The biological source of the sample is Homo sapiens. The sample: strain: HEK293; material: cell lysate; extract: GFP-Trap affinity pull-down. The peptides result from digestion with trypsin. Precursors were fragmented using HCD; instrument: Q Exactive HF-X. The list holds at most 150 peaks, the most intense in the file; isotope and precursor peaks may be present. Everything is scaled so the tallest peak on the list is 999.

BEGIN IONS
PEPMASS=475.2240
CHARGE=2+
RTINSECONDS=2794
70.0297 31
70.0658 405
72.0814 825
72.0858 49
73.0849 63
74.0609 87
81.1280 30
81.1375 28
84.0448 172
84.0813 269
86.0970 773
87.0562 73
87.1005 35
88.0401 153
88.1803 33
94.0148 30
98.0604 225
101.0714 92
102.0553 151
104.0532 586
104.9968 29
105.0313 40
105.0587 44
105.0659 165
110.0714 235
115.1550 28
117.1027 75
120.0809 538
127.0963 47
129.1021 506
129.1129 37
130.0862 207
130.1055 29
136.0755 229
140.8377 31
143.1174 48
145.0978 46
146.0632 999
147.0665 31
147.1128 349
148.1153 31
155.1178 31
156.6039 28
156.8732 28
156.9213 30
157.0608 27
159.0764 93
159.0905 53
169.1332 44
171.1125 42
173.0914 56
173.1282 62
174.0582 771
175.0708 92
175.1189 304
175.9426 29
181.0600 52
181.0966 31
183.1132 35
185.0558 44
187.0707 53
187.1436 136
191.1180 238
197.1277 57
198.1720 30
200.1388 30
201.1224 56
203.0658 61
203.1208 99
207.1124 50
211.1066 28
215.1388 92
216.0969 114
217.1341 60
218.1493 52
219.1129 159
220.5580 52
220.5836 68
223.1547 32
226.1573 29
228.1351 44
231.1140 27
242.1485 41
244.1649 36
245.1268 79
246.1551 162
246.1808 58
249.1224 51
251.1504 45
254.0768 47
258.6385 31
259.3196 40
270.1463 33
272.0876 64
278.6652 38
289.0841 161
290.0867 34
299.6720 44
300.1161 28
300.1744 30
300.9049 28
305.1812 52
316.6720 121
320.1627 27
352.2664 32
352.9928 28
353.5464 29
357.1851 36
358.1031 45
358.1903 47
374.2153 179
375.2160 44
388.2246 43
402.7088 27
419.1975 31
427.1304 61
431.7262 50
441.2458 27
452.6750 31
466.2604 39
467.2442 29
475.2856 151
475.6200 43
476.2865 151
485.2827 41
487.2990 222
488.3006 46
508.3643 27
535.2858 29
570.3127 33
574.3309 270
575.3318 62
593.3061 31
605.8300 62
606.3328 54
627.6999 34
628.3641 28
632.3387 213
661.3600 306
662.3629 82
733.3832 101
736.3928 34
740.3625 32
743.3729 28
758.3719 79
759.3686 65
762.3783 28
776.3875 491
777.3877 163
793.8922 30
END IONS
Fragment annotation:
146.0632 a1+
72.0814 V immonium
174.0582 b1+
104.0532 M immonium
776.3875 y7+
661.3600 y6+
175.1189 y1+
374.2153 y3+
84.0448 Q-NH3 immonium
777.3877 y7+ isotope
246.1551 y2+
289.0841 b2+
88.0401 D immonium
101.0714 Q immonium
74.0609 T immonium
662.3629 y6+ isotope
758.3719 y7-H2O+
759.3686 y7-H2O+ isotope
73.0849 V immonium isotope
375.2160 y3+ isotope
129.1129 R immonium
357.1851 y3-NH3+
290.0867 b2+ isotope
147.0665 a1+ isotope
Rank 1: (ac)-MDVTSQAR
Estimated probability: 98%
Other candidates: none found
Molecular formula: C37H64N12O15S | Precursor error: -0.0 ppm | Share of listed intensity explained: 36% | Cleavages seen: 5 of 7 | Protein match: G-protein coupled estrogen receptor 1 (GPER1, Q99527)